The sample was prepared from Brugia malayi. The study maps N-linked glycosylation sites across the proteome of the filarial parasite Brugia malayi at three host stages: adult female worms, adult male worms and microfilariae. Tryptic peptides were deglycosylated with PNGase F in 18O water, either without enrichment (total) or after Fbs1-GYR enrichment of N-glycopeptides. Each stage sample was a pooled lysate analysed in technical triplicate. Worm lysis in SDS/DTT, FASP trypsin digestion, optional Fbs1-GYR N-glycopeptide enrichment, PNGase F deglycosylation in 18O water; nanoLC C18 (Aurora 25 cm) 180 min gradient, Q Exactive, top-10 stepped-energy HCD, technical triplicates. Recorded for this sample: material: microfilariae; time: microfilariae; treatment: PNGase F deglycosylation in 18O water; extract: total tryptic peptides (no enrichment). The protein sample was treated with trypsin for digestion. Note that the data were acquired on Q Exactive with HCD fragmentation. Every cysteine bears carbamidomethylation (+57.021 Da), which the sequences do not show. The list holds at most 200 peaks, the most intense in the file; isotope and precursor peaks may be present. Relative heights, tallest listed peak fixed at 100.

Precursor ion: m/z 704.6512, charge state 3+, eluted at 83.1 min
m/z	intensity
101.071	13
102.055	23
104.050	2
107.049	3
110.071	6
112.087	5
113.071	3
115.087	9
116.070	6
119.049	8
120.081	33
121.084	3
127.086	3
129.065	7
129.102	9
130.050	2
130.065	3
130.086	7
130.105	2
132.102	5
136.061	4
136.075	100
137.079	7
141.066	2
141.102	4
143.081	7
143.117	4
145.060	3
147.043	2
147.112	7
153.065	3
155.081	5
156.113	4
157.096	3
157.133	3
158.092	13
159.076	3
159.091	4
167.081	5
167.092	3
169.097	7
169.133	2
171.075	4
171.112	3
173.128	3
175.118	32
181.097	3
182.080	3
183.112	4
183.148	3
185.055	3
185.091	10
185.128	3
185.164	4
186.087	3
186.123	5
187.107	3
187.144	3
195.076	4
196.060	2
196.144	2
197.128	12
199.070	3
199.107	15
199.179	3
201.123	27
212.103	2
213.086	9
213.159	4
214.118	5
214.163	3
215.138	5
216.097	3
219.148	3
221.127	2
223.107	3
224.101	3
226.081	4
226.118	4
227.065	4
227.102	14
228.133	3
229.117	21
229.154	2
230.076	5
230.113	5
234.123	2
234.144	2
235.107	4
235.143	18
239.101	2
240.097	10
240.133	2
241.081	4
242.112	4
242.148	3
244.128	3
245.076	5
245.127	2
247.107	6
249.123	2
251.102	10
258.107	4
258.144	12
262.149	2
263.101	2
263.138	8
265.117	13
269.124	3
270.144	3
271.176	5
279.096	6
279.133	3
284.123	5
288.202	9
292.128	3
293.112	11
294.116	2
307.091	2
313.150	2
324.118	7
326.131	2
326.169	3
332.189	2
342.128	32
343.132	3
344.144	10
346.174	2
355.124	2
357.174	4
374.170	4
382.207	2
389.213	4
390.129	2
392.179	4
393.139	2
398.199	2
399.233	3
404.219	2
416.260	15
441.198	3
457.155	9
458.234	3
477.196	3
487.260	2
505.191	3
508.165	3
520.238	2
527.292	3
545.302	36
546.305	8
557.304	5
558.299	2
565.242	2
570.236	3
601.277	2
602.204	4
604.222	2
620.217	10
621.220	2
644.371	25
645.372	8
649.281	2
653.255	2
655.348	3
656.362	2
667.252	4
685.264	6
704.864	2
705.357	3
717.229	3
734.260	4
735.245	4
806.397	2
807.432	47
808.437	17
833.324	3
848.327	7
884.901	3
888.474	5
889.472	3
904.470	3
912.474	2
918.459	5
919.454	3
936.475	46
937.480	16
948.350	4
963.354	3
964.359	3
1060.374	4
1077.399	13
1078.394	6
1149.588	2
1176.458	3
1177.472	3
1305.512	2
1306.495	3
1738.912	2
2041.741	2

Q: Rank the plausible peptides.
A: VEDPEDYDNVEYVEQLR (0.99)

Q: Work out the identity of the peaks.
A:
mz,ion
136.075,Imm-Y
807.432,y6
936.475,y7
545.302,y4
175.118,y1
342.128,internal-EDP
201.123,a2
644.371,y5
102.055,Imm-E
229.117,b2
235.143,internal-YV-CO
808.437,y6 iso1
937.480,y7 iso1
199.107,internal-PE-CO
416.260,y3
227.102,internal-PE
158.092,y1-NH3
265.117,internal-EY-CO
101.071,Imm-Q
1077.399,b9
293.112,internal-EY
240.097,internal-EQ-H2O
344.144,b3
620.217,internal-PEDYD
251.102,internal-DY-CO
185.091,internal-DP-CO
288.202,y2
457.155,internal-DPED
213.086,internal-DP
263.138,internal-YV
546.305,y4 iso1
645.372,y5 iso1
137.079,Imm-Y iso1
324.118,internal-EDP-H2O
848.327,b7
279.096,internal-DY
685.264,b6
1078.394,b9 iso1
186.123,internal-NV-CO
918.459,y7-H2O
245.076,internal-ED
230.076,internal-DN
214.118,internal-NV
112.087,Imm-R-NH3
271.176,y2-NH3
230.113,internal-EQ-CO
1060.374,b9-NH3
227.065,internal-ED-H2O
392.179,internal-VEY
258.107,internal-EQ
734.260,internal-PEDYDN
667.252,b6-H2O
374.170,internal-VEY-H2O
357.174,internal-VEQ
508.165,internal-DYDN
963.354,b8
1176.458,b10
570.236,b5
527.292,y4-H2O
964.359,b8 iso1
919.454,y7-H2O iso1
505.191,internal-PEDY
399.233,y3-NH3
242.148,internal-QL
1177.472,b10 iso1
441.198,b4
343.132,internal-EDP iso1
884.901,y14(2+)
1305.512,b11
404.219,y6(2+)
326.131,b3-H2O
621.220,internal-PEDYD iso1
520.238,internal-YVEQ
1149.588,y9
393.139,internal-YDN
294.116,internal-EY iso1

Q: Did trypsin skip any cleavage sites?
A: Zero missed sites.

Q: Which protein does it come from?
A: BMA-IMB-1 (bma-imb-1, A0A0I9R3H1), residues 754 to 770.